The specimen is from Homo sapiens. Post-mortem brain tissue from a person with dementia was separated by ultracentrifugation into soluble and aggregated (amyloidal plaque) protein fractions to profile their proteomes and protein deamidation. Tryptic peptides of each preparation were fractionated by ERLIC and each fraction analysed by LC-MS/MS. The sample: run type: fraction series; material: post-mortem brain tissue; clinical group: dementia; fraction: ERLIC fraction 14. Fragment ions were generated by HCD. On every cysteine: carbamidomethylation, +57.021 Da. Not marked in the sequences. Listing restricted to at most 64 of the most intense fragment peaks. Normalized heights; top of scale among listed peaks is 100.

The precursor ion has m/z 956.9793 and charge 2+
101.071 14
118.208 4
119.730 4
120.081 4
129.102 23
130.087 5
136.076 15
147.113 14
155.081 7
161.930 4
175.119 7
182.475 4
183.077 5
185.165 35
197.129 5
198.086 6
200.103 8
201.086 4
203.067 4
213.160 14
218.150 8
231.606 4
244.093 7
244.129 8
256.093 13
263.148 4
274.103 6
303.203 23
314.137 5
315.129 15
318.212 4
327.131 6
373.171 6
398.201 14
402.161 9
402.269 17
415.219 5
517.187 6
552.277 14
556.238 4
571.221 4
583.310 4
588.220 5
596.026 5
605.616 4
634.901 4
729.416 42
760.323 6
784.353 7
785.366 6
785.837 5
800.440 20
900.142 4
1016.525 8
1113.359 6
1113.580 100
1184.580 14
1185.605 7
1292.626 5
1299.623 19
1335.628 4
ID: VIN(+0.98)SAQDAPSEAPTEVGVK [confident]
PTMs: deamidation on N3
Formula: C81H133N21O32
Precursor error: +0.8 ppm
Matched intensity: 59%
Cleavages seen: 8 of 18
Protein: Contactin-1 (CNTN1, Q12860)
Protein's organism: Homo sapiens
What each peak is: 147.11 y1, 303.20 y3, 402.27 y4, 729.42 y7, 1016.53 y10, 1113.58 y11, 213.16 b2, 415.22 b4, 129.10 y1-18, 130.09 y1-17, 185.17 a2, 183.08 internal EA-18, 200.10 internal AQ, 201.09 internal EA, 203.07 internal N(+0.98)S, 244.09 internal QD, 256.09 internal N(+0.98)SA-18, 274.10 internal N(+0.98)SA, 314.14 internal PSE, 315.13 internal AQD, 402.16 internal N(+0.98)SAQ, 583.31 internal PTEVGV, 101.07 immonium Q